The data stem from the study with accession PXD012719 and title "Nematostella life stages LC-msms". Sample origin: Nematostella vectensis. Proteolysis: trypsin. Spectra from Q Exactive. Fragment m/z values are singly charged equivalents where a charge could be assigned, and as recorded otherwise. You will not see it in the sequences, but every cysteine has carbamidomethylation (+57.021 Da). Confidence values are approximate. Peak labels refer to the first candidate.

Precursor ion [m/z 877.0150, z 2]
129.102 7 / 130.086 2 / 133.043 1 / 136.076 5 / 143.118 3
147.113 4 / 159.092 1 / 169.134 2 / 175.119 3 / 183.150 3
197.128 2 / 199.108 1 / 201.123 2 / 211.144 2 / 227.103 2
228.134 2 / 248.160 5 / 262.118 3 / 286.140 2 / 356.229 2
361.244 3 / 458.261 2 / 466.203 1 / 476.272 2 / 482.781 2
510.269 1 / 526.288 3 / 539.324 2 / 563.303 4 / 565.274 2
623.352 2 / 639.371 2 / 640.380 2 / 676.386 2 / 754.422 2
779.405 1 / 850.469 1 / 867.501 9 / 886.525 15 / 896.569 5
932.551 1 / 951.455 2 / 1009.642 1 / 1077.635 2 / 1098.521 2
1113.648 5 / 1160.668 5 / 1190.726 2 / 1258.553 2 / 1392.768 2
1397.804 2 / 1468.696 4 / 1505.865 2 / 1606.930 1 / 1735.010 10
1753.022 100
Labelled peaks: y1 +K = 147.113, y2 +T = 248.160, y3 +L = 361.244, y4 +D = 476.272, y5 +S = 563.303, y6 +L = 676.386, y8 +PI = 886.525, y10 +NI = 1113.648, y13 +GNI = 1397.804, b4 = 356.229, b7 +GNI = 640.380, b8 +N = 754.422, b9 +I = 867.501, b10²⁺ +P = 482.781, b11 +I = 1077.635, b11²⁺ = 539.324, b12 +L = 1190.726, b14 +SD = 1392.768, b15 +L = 1505.865, b16 +T = 1606.930, y1-H2O = 129.102, y1-NH3 = 130.086, y4-H2O = 458.261, b6-NH3 = 510.269, b7-NH3 = 623.352, b9-NH3 = 850.469, precursor = 1753.022, internal-GGI = 228.134, internal-PILSD = 526.288, internal-PILSDL = 639.371
First choice: KGGIGNINIPILSDLTK
Chance of being right: 99%
PTMs: none
Elemental formula: C78H137N21O24
Error: +0.5 ppm
Explained intensity: 73%
Cleavages seen: 11 of 16
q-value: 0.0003
Protein: thioredoxin-dependent peroxiredoxin (NEMVEDRAFT_v1g198315, A7RK73)
Protein's organism: Nematostella vectensis
Precursor neutral mass: 1752.015 Da